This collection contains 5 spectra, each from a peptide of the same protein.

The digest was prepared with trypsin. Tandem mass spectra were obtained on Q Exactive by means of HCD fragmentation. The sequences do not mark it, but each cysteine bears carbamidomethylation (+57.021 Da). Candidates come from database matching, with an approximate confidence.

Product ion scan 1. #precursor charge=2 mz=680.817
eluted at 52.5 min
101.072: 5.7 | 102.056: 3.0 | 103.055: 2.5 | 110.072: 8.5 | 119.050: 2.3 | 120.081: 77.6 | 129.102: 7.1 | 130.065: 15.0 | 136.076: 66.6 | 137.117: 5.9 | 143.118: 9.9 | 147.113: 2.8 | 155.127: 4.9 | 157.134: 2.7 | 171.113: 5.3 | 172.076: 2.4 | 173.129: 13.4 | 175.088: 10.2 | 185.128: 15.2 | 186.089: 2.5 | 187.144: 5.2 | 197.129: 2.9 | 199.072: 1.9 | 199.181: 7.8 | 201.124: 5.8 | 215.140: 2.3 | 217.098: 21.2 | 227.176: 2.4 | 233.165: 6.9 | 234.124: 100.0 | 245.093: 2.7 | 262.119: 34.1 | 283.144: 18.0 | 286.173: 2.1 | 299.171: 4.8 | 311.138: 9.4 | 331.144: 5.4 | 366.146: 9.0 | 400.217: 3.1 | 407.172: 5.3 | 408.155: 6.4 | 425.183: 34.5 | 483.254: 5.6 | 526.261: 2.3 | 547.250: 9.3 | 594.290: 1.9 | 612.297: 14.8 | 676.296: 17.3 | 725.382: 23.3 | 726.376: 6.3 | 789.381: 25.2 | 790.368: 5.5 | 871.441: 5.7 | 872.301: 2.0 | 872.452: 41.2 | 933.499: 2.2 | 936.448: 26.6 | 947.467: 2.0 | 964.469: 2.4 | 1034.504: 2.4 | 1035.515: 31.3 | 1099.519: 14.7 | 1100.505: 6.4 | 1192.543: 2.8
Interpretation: NFYFLEM(ox)NTR(+10) (99%)
Interpreted peaks:
101.072: 5.7 "n/a" | 102.056: 3.0 "Imm-E" | 103.055: 2.5 "n/a" | 110.072: 8.5 "n/a" | 119.050: 2.3 "n/a" | 120.081: 77.6 "Imm-F" | 129.102: 7.1 "n/a" | 130.065: 15.0 "n/a" | 136.076: 66.6 "Imm-Y" | 137.117: 5.9 "n/a" | 143.118: 9.9 "n/a" | 147.113: 2.8 "n/a" | 155.127: 4.9 "n/a" | 157.134: 2.7 "n/a" | 171.113: 5.3 "n/a" | 172.076: 2.4 "n/a" | 173.129: 13.4 "n/a" | 175.088: 10.2 "n/a" | 185.128: 15.2 "y1" | 186.089: 2.5 "n/a" | 187.144: 5.2 "n/a" | 197.129: 2.9 "n/a" | 199.072: 1.9 "n/a" | 199.181: 7.8 "n/a" | 201.124: 5.8 "n/a" | 215.140: 2.3 "n/a" | 217.098: 21.2 "n/a" | 227.176: 2.4 "n/a" | 233.165: 6.9 "n/a" | 234.124: 100.0 "a2" | 245.093: 2.7 "b2-NH3" | 262.119: 34.1 "b2" | 283.144: 18.0 "internal-FY-CO" | 286.173: 2.1 "y2" | 299.171: 4.8 "n/a" | 311.138: 9.4 "internal-FY" | 331.144: 5.4 "n/a" | 366.146: 9.0 "n/a" | 400.217: 3.1 "y3" | 407.172: 5.3 "b3-H2O" | 408.155: 6.4 "b3-NH3" | 425.183: 34.5 "b3" | 483.254: 5.6 "y4-CH4SO" | 526.261: 2.3 "n/a" | 547.250: 9.3 "y4" | 594.290: 1.9 "n/a" | 612.297: 14.8 "y5-CH4SO" | 676.296: 17.3 "y5" | 725.382: 23.3 "y6-CH4SO" | 726.376: 6.3 "n/a" | 789.381: 25.2 "y6" | 790.368: 5.5 "n/a" | 871.441: 5.7 "n/a" | 872.301: 2.0 "n/a" | 872.452: 41.2 "y7-CH4SO" | 933.499: 2.2 "n/a" | 936.448: 26.6 "y7" | 947.467: 2.0 "n/a" | 964.469: 2.4 "n/a" | 1034.504: 2.4 "n/a" | 1035.515: 31.3 "y8-CH4SO" | 1099.519: 14.7 "y8" | 1100.505: 6.4 "n/a" | 1192.543: 2.8 "n/a"

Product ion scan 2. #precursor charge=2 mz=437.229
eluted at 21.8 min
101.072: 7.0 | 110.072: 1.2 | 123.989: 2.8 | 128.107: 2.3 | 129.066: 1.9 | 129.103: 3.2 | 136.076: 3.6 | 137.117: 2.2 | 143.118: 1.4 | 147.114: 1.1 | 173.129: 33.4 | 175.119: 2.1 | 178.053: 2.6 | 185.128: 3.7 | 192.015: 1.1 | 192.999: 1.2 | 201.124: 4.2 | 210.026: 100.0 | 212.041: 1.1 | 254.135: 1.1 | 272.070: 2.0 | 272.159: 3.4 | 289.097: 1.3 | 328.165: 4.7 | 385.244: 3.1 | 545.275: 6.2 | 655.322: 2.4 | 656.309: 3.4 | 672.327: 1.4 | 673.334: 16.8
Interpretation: TVQCLSR(+10) (99%)
Interpreted peaks:
101.072: 7.0 "Imm-Q" | 110.072: 1.2 "n/a" | 123.989: 2.8 "n/a" | 128.107: 2.3 "n/a" | 129.066: 1.9 "n/a" | 129.103: 3.2 "n/a" | 136.076: 3.6 "n/a" | 137.117: 2.2 "n/a" | 143.118: 1.4 "n/a" | 147.114: 1.1 "n/a" | 173.129: 33.4 "a2" | 175.119: 2.1 "n/a" | 178.053: 2.6 "n/a" | 185.128: 3.7 "y1" | 192.015: 1.1 "n/a" | 192.999: 1.2 "n/a" | 201.124: 4.2 "b2" | 210.026: 100.0 "n/a" | 212.041: 1.1 "n/a" | 254.135: 1.1 "n/a" | 272.070: 2.0 "n/a" | 272.159: 3.4 "y2" | 289.097: 1.3 "n/a" | 328.165: 4.7 "y5-H2O++" | 385.244: 3.1 "y3" | 545.275: 6.2 "y4" | 655.322: 2.4 "y5-H2O" | 656.309: 3.4 "y5-NH3" | 672.327: 1.4 "n/a" | 673.334: 16.8 "y5"

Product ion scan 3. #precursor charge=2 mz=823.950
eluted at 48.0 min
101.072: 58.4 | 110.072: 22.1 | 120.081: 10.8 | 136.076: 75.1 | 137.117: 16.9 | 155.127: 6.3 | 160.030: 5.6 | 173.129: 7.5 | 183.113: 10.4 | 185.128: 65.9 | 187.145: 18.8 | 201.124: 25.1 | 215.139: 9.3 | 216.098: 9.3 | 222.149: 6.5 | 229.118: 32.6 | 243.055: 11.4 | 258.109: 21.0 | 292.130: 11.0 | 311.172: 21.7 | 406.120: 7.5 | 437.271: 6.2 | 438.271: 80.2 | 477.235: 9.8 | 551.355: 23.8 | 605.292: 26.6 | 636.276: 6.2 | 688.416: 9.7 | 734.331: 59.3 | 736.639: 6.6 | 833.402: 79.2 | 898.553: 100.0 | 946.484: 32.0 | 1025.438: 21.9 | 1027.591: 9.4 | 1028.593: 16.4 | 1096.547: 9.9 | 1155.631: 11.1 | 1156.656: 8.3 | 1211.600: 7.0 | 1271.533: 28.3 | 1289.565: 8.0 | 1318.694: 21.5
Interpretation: LSQYQEPLHLPGVR(+10) (99%)
Interpreted peaks:
101.072: 58.4 "Imm-Q" | 110.072: 22.1 "Imm-H" | 120.081: 10.8 "n/a" | 136.076: 75.1 "Imm-Y" | 137.117: 16.9 "n/a" | 155.127: 6.3 "n/a" | 160.030: 5.6 "n/a" | 173.129: 7.5 "a2" | 183.113: 10.4 "b2-H2O" | 185.128: 65.9 "y1" | 187.145: 18.8 "n/a" | 201.124: 25.1 "b2" | 215.139: 9.3 "n/a" | 216.098: 9.3 "internal-SQ" | 222.149: 6.5 "n/a" | 229.118: 32.6 "n/a" | 243.055: 11.4 "n/a" | 258.109: 21.0 "internal-QE" | 292.130: 11.0 "internal-QY" | 311.172: 21.7 "b3-H2O" | 406.120: 7.5 "n/a" | 437.271: 6.2 "n/a" | 438.271: 80.2 "y4" | 477.235: 9.8 "n/a" | 551.355: 23.8 "y5" | 605.292: 26.6 "n/a" | 636.276: 6.2 "n/a" | 688.416: 9.7 "y6" | 734.331: 59.3 "n/a" | 736.639: 6.6 "n/a" | 833.402: 79.2 "n/a" | 898.553: 100.0 "y8" | 946.484: 32.0 "n/a" | 1025.438: 21.9 "n/a" | 1027.591: 9.4 "y9" | 1028.593: 16.4 "n/a" | 1096.547: 9.9 "b9" | 1155.631: 11.1 "n/a" | 1156.656: 8.3 "n/a" | 1211.600: 7.0 "n/a" | 1271.533: 28.3 "n/a" | 1289.565: 8.0 "n/a" | 1318.694: 21.5 "n/a"

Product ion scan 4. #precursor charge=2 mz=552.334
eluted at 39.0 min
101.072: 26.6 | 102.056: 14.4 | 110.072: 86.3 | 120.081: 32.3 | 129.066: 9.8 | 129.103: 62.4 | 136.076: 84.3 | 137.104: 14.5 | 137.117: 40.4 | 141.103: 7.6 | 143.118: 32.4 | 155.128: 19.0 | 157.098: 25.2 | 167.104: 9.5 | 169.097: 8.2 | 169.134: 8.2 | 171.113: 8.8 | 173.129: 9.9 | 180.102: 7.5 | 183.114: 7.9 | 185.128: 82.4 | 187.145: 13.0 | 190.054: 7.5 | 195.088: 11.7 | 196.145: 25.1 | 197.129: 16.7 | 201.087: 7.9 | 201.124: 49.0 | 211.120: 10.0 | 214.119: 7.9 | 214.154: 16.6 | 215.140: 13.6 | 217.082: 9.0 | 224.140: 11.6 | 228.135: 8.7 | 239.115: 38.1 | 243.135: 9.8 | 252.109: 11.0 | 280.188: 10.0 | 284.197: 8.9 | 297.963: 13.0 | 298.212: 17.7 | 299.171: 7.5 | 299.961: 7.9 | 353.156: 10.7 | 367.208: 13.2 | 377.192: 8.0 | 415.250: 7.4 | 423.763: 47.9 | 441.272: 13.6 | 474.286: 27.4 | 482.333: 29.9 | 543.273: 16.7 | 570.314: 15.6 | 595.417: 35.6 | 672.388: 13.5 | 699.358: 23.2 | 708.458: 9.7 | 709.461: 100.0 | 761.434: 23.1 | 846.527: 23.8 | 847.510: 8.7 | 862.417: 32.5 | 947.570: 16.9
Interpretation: GVTHNIALLR(+10) (99%)
Interpreted peaks:
101.072: 26.6 "n/a" | 102.056: 14.4 "n/a" | 110.072: 86.3 "Imm-H" | 120.081: 32.3 "n/a" | 129.066: 9.8 "n/a" | 129.103: 62.4 "a2" | 136.076: 84.3 "n/a" | 137.104: 14.5 "n/a" | 137.117: 40.4 "n/a" | 141.103: 7.6 "n/a" | 143.118: 32.4 "n/a" | 155.128: 19.0 "n/a" | 157.098: 25.2 "b2" | 167.104: 9.5 "n/a" | 169.097: 8.2 "n/a" | 169.134: 8.2 "n/a" | 171.113: 8.8 "n/a" | 173.129: 9.9 "internal-VT-CO" | 180.102: 7.5 "n/a" | 183.114: 7.9 "internal-VT-H2O" | 185.128: 82.4 "y1" | 187.145: 13.0 "n/a" | 190.054: 7.5 "n/a" | 195.088: 11.7 "n/a" | 196.145: 25.1 "n/a" | 197.129: 16.7 "n/a" | 201.087: 7.9 "n/a" | 201.124: 49.0 "internal-VT" | 211.120: 10.0 "internal-TH-CO" | 214.119: 7.9 "n/a" | 214.154: 16.6 "n/a" | 215.140: 13.6 "n/a" | 217.082: 9.0 "n/a" | 224.140: 11.6 "n/a" | 228.135: 8.7 "internal-NI" | 239.115: 38.1 "internal-TH" | 243.135: 9.8 "n/a" | 252.109: 11.0 "internal-HN" | 280.188: 10.0 "n/a" | 284.197: 8.9 "n/a" | 297.963: 13.0 "n/a" | 298.212: 17.7 "y2" | 299.171: 7.5 "internal-NIA" | 299.961: 7.9 "n/a" | 353.156: 10.7 "internal-THN" | 367.208: 13.2 "n/a" | 377.192: 8.0 "b4-H2O" | 415.250: 7.4 "y7-NH3++" | 423.763: 47.9 "y7++" | 441.272: 13.6 "n/a" | 474.286: 27.4 "y8++" | 482.333: 29.9 "y4" | 543.273: 16.7 "n/a" | 570.314: 15.6 "n/a" | 595.417: 35.6 "y5" | 672.388: 13.5 "n/a" | 699.358: 23.2 "n/a" | 708.458: 9.7 "n/a" | 709.461: 100.0 "y6" | 761.434: 23.1 "n/a" | 846.527: 23.8 "y7" | 847.510: 8.7 "n/a" | 862.417: 32.5 "n/a" | 947.570: 16.9 "y8"

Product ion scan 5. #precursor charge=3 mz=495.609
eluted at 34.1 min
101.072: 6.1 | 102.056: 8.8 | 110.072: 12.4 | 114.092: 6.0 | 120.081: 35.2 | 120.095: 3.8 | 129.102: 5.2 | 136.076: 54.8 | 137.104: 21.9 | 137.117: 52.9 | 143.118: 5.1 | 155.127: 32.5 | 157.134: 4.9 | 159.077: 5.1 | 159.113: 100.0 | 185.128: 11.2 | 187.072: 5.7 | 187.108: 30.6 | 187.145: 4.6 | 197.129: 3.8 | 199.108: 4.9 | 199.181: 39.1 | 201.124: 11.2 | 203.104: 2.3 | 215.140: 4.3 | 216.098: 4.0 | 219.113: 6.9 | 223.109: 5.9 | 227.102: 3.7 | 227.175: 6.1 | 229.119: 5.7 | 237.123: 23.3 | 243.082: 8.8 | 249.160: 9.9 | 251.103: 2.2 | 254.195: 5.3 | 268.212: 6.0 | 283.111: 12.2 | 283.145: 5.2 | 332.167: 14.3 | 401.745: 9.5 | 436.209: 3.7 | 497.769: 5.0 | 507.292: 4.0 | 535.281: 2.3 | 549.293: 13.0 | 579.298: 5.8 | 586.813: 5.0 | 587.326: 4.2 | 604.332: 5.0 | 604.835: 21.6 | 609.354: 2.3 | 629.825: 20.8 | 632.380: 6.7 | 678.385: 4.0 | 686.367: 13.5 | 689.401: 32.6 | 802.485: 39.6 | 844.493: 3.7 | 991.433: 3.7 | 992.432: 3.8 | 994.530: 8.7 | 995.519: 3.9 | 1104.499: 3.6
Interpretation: LITYGSDR(+10)TEALK(+8) (99%)
Interpreted peaks:
101.072: 6.1 "n/a" | 102.056: 8.8 "Imm-E" | 110.072: 12.4 "n/a" | 114.092: 6.0 "n/a" | 120.081: 35.2 "n/a" | 120.095: 3.8 "n/a" | 129.102: 5.2 "n/a" | 136.076: 54.8 "Imm-Y" | 137.104: 21.9 "n/a" | 137.117: 52.9 "y1-H2O" | 143.118: 5.1 "n/a" | 155.127: 32.5 "y1" | 157.134: 4.9 "n/a" | 159.077: 5.1 "n/a" | 159.113: 100.0 "n/a" | 185.128: 11.2 "n/a" | 187.072: 5.7 "n/a" | 187.108: 30.6 "n/a" | 187.145: 4.6 "n/a" | 197.129: 3.8 "n/a" | 199.108: 4.9 "n/a" | 199.181: 39.1 "a2" | 201.124: 11.2 "n/a" | 203.104: 2.3 "n/a" | 215.140: 4.3 "n/a" | 216.098: 4.0 "n/a" | 219.113: 6.9 "n/a" | 223.109: 5.9 "n/a" | 227.102: 3.7 "n/a" | 227.175: 6.1 "b2" | 229.119: 5.7 "n/a" | 237.123: 23.3 "n/a" | 243.082: 8.8 "n/a" | 249.160: 9.9 "n/a" | 251.103: 2.2 "n/a" | 254.195: 5.3 "n/a" | 268.212: 6.0 "y2" | 283.111: 12.2 "n/a" | 283.145: 5.2 "n/a" | 332.167: 14.3 "n/a" | 401.745: 9.5 "n/a" | 436.209: 3.7 "n/a" | 497.769: 5.0 "y9++" | 507.292: 4.0 "n/a" | 535.281: 2.3 "n/a" | 549.293: 13.0 "n/a" | 579.298: 5.8 "y10++" | 586.813: 5.0 "n/a" | 587.326: 4.2 "n/a" | 604.332: 5.0 "n/a" | 604.835: 21.6 "n/a" | 609.354: 2.3 "n/a" | 629.825: 20.8 "y11++" | 632.380: 6.7 "n/a" | 678.385: 4.0 "n/a" | 686.367: 13.5 "y12++" | 689.401: 32.6 "n/a" | 802.485: 39.6 "n/a" | 844.493: 3.7 "n/a" | 991.433: 3.7 "n/a" | 992.432: 3.8 "n/a" | 994.530: 8.7 "y9" | 995.519: 3.9 "n/a" | 1104.499: 3.6 "n/a"

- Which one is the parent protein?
  Propionyl-CoA carboxylase alpha chain, mitochondrial (PCCA, P05165, Homo sapiens).

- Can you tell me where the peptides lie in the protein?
  NFYFLEMNTR (344-353), LSQYQEPLHLPGVR (417-430), LITYGSDRTEALK (452-464), GVTHNIALLR (477-486), TVQCLSR (613-619).

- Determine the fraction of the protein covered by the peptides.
  Coverage 7% (54/728 residues).